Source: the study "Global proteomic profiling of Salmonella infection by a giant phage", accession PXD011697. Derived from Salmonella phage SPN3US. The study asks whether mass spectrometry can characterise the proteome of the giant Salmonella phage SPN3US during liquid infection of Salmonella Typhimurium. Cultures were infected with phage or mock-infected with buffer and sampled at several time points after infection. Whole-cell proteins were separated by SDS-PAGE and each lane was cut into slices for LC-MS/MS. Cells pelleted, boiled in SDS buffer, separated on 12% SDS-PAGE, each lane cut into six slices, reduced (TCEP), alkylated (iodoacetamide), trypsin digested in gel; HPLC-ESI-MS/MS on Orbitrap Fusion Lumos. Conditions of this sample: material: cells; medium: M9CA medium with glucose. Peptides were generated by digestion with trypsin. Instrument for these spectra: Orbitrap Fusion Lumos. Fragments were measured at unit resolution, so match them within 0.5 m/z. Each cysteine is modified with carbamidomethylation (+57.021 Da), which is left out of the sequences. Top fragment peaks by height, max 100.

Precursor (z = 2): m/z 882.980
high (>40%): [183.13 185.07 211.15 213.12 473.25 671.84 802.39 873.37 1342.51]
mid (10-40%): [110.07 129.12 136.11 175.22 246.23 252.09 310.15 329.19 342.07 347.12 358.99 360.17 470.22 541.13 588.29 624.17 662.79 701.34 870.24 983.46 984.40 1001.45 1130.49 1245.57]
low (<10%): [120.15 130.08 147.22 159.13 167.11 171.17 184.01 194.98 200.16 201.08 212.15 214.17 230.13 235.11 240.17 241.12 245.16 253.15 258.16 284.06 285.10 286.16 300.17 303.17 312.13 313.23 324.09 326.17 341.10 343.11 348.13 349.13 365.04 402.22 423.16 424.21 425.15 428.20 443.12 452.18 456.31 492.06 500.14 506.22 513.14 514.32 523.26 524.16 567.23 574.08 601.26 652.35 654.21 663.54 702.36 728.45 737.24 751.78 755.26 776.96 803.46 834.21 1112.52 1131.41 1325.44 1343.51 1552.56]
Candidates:
1. VIPLPDEQATLDLGQR: firm, 99%
Share of listed intensity explained: 52% | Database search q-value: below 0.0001 | Order not fixed by the main ion series: V1-I2
Peak identities:
175.22 y1
303.17 y2
360.17 y3
473.25 y4
588.29 y5
701.34 y6
802.39 y7
873.37 y8
1001.45 y9
1130.49 y10
1245.57 y11
1342.51 y12
671.84 y12++
728.45 y13++
776.96 y14++
213.12 b2
310.15 b3
423.16 b4
285.10 y2-H2O
342.07 y3-H2O
983.46 y9-H2O
984.40 y9-NH3
1112.52 y10-H2O
662.79 y12-H2O++
185.07 a2
702.36 y6 isotope
803.46 y7 isotope
1131.41 y10 isotope
1343.51 y12 isotope